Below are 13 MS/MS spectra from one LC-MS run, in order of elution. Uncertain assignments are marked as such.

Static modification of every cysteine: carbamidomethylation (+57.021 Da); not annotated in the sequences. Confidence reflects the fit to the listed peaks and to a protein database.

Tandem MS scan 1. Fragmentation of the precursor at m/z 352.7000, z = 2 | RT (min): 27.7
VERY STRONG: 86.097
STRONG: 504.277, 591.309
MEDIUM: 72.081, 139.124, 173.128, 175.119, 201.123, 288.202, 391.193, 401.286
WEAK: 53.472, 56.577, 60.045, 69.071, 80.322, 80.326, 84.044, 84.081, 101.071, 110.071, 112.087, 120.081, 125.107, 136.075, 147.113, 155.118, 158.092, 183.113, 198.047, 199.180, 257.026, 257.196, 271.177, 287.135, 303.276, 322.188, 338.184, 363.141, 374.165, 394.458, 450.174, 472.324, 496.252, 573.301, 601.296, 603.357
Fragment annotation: -
Candidates: no confident match

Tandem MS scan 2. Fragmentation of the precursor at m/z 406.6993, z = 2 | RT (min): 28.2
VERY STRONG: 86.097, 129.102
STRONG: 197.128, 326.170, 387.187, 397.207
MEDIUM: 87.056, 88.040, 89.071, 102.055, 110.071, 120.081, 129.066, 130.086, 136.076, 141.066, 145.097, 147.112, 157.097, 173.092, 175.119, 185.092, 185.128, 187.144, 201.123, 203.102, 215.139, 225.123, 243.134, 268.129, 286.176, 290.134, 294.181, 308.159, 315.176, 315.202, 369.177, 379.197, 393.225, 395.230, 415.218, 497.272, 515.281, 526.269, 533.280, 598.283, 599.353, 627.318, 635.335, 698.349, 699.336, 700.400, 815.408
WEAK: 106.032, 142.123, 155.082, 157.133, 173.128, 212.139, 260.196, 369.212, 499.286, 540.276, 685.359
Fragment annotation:
147.112 → y1
294.181 → y2
395.230 → y3
526.269 → y4
627.318 → y5
698.349 → y6
129.102 → y1-H2O
130.086 → y1-NH3
87.056 → a1
120.081 → Imm-F
Candidates:
1. NATMTFK | 90%
Error: -7.1 ppm
Bond coverage: 6 of 6

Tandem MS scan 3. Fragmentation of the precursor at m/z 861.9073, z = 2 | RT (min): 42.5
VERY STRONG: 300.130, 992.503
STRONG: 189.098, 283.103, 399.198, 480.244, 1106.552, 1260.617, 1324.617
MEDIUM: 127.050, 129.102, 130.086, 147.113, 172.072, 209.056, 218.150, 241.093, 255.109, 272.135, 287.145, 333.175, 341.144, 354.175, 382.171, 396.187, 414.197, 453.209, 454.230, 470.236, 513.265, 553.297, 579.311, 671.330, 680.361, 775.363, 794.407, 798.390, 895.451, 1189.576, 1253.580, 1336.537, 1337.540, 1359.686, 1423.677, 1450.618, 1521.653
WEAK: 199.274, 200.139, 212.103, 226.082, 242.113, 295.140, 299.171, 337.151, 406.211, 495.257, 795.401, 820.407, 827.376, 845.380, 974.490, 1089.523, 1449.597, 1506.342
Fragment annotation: -
Candidates: unidentified

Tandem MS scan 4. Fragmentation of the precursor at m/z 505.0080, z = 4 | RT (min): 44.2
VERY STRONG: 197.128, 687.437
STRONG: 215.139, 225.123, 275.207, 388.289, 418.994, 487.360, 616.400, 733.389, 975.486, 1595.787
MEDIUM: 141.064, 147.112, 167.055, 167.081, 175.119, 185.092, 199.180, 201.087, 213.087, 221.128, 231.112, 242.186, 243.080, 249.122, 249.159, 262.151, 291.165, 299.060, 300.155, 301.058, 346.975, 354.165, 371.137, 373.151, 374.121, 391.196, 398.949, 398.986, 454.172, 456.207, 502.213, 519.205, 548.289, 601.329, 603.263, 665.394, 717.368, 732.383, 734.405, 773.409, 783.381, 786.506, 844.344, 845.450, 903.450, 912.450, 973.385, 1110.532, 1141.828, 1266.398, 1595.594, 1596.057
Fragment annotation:
175.119 → y1
262.151 → y2
391.196 → y3
601.329 → y5
975.486 → y8
249.122 → b2
231.112 → b2-H2O
221.128 → a2
Candidates:
1. TFLATQDHKPYNPIESR | 90%
Error: -1.8 ppm
Bond coverage: 6 of 16

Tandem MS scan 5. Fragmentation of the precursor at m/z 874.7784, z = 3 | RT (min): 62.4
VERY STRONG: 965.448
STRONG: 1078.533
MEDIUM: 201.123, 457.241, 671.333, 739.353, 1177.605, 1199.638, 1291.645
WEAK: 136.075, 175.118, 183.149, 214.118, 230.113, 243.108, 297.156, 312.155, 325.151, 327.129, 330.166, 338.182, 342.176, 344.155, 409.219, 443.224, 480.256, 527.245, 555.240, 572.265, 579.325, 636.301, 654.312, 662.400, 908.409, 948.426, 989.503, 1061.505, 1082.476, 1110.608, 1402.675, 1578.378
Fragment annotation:
409.219 → y8++
201.123 → b2
457.241 → y4-H2O
136.075 → Imm-Y
Candidates:
1. ISLDELYSRLSTDPQSGLTAEQAK | 50%
2. VSTPSGTHEDAIVQPIDPDQFVIR with an M+1 precursor | 5%
Another sequence also explains some of the peaks.
Probable co-eluting peptide: DLTQNVLPECVAAYR [z=2] - y1 175.118, b3 330.166, y2 338.182, y4 480.256, b5 572.265, y5 579.325, b6 671.333, y6 739.353, y8 965.448, y9 1078.533, y10 1177.605, y11 1291.645

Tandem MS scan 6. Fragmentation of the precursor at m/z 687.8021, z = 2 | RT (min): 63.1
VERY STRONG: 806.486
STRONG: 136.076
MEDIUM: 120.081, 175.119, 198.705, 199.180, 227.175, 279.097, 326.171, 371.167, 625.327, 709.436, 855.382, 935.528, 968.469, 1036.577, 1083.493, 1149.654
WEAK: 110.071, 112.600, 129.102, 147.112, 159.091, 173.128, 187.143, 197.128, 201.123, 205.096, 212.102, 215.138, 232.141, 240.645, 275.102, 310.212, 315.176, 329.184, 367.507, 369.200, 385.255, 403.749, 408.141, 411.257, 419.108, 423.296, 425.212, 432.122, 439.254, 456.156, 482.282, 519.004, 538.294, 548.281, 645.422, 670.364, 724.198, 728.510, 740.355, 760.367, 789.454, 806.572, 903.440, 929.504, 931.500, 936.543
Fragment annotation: -
Candidates: not identified
Seems to contain ions of: ILLTEPPLNPLR [z=2] - y1 175.119, b2 227.175, y3 385.255, y6 709.436, y7 806.486, y8 935.528, y9 1036.577

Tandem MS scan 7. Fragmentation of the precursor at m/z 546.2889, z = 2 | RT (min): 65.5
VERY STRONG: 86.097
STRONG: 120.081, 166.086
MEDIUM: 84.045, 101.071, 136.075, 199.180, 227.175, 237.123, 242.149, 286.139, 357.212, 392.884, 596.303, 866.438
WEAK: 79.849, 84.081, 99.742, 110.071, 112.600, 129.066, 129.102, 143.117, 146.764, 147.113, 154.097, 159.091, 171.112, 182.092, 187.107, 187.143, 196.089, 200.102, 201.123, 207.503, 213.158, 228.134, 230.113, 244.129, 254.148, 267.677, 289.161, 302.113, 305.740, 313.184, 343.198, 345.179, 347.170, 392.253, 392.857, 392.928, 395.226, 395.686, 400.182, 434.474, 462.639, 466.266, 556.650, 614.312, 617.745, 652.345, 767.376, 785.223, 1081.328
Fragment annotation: -
Candidates: unidentified
Seems to contain ions of: ILVDWAFTK [z=2] - y1 147.113, b2 227.175, y3 395.226, y4 466.266, y5 652.345, y6 767.376, y7 866.438

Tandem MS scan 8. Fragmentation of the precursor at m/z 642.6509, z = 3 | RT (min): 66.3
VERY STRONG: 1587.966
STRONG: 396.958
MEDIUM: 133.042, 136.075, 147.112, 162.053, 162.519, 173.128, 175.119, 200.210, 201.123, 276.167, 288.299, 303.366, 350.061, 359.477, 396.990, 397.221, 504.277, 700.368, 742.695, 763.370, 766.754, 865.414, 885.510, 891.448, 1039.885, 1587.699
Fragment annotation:
175.119 → y1
276.167 → y2
504.277 → y4
763.370 → y6
133.042 → Imm-C(cam)
Candidates:
1. FGKPTEDFLQCVVETR | 90%
Error: -2.3 ppm
Bond coverage: 4 of 15

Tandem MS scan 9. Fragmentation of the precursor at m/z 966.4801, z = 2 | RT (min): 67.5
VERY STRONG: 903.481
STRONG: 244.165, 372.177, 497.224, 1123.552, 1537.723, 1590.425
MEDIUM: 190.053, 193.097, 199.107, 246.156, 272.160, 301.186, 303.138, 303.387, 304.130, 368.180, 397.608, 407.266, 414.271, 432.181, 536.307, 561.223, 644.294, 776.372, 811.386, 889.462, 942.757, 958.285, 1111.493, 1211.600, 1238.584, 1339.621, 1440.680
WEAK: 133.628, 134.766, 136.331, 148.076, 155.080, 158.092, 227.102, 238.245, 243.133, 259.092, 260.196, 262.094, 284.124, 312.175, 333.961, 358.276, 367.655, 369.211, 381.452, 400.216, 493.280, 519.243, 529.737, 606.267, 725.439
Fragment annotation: -
Candidates: none found

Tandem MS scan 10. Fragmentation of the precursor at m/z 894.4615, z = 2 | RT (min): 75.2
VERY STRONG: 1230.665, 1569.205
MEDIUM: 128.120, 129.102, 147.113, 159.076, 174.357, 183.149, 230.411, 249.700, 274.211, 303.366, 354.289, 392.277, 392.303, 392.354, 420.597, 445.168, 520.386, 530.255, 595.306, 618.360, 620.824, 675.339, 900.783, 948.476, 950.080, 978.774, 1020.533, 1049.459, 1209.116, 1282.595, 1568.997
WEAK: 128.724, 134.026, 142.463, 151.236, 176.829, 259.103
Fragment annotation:
147.113 → y1
618.360 → y5
1020.533 → y9
1230.665 → y11
445.168 → b6
129.102 → y1-H2O
159.076 → a2
259.103 → int SGGG
Candidates:
1. DASGGGLPISESVWTALK | 90%
Error: -0.9 ppm
Bond coverage: 5 of 17

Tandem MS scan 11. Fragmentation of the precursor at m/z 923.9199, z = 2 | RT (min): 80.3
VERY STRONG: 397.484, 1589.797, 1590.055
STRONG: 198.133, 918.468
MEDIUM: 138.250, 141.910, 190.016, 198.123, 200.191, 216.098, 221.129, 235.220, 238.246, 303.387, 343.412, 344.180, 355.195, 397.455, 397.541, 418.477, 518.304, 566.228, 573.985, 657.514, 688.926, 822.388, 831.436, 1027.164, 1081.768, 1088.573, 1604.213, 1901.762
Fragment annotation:
822.388 → y7
216.098 → b2
Candidates:
1. SQLCMLYENDAIFDK | 55%

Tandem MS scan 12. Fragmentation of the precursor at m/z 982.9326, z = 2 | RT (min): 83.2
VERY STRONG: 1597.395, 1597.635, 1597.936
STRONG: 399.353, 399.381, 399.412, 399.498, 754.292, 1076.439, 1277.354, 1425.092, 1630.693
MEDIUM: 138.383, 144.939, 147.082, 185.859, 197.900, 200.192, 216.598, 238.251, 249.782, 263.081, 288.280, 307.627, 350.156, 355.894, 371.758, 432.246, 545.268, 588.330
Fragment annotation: -
Candidates: not identified

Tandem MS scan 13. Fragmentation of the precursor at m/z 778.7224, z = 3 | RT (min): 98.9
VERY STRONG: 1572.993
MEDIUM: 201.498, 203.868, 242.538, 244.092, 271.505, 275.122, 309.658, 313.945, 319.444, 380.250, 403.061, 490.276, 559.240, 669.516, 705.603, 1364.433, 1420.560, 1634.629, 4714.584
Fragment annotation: -
Candidates: no reliable match

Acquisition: Sample origin: Schistosoma mansoni. Reanalysis of shotgun proteomics data from dissected esophageal fragments of adult Schistosoma mansoni worms, aimed at characterising esophageal gland proteins (such as MEG proteins) as potential vaccine antigens. The original design compared esophageal fragments with the posterior male body as a reference proteome. Protein digestion was performed with trypsin. MS/MS acquired on Q Exactive HF.